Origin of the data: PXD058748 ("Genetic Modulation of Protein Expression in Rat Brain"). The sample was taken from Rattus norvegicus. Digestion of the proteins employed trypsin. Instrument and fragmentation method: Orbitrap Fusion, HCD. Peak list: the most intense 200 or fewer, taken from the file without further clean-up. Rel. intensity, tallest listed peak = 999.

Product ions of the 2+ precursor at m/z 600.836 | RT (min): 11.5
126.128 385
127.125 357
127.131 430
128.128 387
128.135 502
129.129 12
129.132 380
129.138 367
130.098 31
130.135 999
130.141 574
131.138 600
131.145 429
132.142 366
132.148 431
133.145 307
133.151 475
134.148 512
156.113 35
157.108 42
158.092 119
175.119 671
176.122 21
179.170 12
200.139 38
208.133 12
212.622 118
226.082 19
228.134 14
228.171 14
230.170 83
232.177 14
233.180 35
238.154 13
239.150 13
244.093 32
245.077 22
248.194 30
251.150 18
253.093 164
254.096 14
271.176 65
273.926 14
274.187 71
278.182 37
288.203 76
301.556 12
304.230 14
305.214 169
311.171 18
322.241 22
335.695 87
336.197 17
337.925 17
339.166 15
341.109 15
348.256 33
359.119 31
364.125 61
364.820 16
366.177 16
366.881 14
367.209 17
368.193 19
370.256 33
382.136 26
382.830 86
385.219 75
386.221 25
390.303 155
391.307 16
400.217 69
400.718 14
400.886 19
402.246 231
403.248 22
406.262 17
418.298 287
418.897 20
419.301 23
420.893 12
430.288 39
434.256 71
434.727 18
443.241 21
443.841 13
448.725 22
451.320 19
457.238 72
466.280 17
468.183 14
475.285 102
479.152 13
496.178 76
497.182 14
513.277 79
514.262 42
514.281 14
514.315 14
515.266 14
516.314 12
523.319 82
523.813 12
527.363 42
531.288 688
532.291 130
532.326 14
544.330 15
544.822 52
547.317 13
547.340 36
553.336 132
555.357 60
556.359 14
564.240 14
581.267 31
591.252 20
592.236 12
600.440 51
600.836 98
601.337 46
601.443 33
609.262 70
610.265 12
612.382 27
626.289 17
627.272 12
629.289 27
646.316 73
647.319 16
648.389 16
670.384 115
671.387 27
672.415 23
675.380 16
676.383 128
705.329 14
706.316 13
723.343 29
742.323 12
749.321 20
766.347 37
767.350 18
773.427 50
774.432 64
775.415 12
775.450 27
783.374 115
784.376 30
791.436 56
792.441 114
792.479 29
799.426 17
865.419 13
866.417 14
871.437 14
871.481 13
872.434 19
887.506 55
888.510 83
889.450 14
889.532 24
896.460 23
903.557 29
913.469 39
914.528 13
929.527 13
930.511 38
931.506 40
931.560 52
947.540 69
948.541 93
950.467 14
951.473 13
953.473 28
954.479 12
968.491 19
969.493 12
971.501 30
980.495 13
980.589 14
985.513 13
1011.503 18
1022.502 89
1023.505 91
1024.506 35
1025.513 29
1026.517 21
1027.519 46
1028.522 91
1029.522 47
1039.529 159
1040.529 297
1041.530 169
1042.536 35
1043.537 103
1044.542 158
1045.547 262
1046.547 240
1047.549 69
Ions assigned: 175.119: y1+; 288.203: y2+; 402.246: y3+; 531.288: y4+; 646.316: y5+; 783.374: y6+; 418.298: b1+; 555.357: b2+; 670.384: b3+; 799.426: b4+; 400.217: b4++; 913.469: b5+; 457.238: b5++; 157.108: y1-H2O+; 158.092: y1-NH3+; 271.176: y2-NH3+; 385.219: y3-NH3+; 513.277: y4-H2O+; 514.262: y4-NH3+; 629.289: y5-NH3+; 766.347: y6-NH3+; 448.725: b5-NH3++; 390.303: a1+; 527.363: a2+; 600.836: prec++; 200.139: internal NL-CO; 226.082: internal EN-H2O; 228.134: internal NL; 244.093: internal EN; 245.077: internal DE; 253.093: internal HD; 341.109: internal DEN-H2O; 359.119: internal DEN; 364.125: internal HDE-H2O; 382.136: internal HDE; 496.178: internal HDEN; 305.214: intact tag; 126.128: tag reporter; 127.125: tag reporter; 127.131: tag reporter; 128.128: tag reporter; 128.135: tag reporter; 129.129: tag reporter; 129.132: tag reporter; 129.138: tag reporter; 130.135: tag reporter; 130.141: tag reporter; 131.138: tag reporter; 131.145: tag reporter; 132.142: tag reporter; 132.148: tag reporter; 133.145: tag reporter; 133.151: tag reporter; 134.148: tag reporter; 176.122: y1+ iso1; 254.096: internal HD iso1; 386.221: y3-NH3+ iso1; 391.307: a1+ iso1; 400.718: b4++ iso1; 403.248: y3+ iso1; 419.301: b1+ iso1; 497.182: internal HDEN iso1; 514.281: y4-H2O+ iso1; 515.266: y4-NH3+ iso1; 532.291: y4+ iso1; 556.359: b2+ iso1; 601.337: prec++ iso1; 647.319: y5+ iso1; 671.387: b3+ iso1; 767.350: y6-NH3+ iso1; 784.376: y6+ iso1
Assignment: [TMTpro]-IHDENLR
ID confidence: firm
Modifications: a TMTpro tag on the N-terminus | Formula: C45[13C]7H86N14[15N]2O16 | Theoretical neutral mass: 1199.6583 Da | Share of listed intensity explained: 69% | Measured neutral mass: 1199.657 Da | Residues the ladder does not order: none